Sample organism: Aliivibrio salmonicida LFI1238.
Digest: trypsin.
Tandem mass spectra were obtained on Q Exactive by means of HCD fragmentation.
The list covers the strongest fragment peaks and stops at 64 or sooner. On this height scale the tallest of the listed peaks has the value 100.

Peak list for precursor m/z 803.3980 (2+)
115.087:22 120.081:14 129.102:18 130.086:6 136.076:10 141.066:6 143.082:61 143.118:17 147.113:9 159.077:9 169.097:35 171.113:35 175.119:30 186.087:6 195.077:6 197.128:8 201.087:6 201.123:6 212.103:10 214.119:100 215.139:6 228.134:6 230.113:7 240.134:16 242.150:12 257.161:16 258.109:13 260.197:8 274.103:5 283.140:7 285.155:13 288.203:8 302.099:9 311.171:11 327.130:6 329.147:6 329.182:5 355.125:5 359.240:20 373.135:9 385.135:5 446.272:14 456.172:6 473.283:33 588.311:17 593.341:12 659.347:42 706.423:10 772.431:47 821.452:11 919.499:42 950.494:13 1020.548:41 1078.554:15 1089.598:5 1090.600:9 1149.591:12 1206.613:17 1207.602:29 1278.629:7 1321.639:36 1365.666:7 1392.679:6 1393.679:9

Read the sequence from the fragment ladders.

Precursor m/z 803.3980 at 2+ works out to 1604.781 Da neutral mass.

y ladder, starting at 19.018 for water plus a proton, read from the C-terminus:
y1 175.119: +156.101 = R
y2 288.203: +113.084 = L/I
y3 359.240: +71.037 = A
y4 473.283: +114.043 = N
y5 588.311: +115.028 = D
y6 659.347: +71.036 = A
y7 772.431: +113.084 = L/I
y8 919.499: +147.068 = F
y9 1020.548: +101.049 = T
y10 1149.591: +129.043 = E
y11 1206.613: +57.022 = G
y12 1321.639: +115.026 = D
y13 1392.679: +71.040 = A
MH+ - last y ion: 213.11 = tentatively G + R, or N + V, order unknown

Series: b; read from: N-terminus; start: a proton (1.007):
b2 143.082: +142.075 = possibly A + A
b3 214.119: +71.037 = A
b4 285.155: +71.036 = A

Result: [gap 142.075]AADGETFLADNALR, incomplete where a mass is shown. Mass does not tell L from I, so L stands for either.

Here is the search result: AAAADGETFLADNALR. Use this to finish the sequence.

142.075: AA, 142.074 by calculation
Calculated mass 1604.779 Da; observed 1604.781 Da.

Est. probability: 99%
Fragment assignments:
175.12	y1
288.20	y2
359.24	y3
473.28	y4
588.31	y5
659.35	y6
772.43	y7
919.50	y8
1020.55	y9
1149.59	y10
1206.61	y11
1321.64	y12
1392.68	y13
143.08	b2
214.12	b3
285.16	b4
115.09	a2
257.16	a4
186.09	NA internal
258.11	AAD internal
302.10	DGE internal
329.15	AAAD internal
373.14	ADGE internal
120.08	Imm-F
1393.68	y13 13C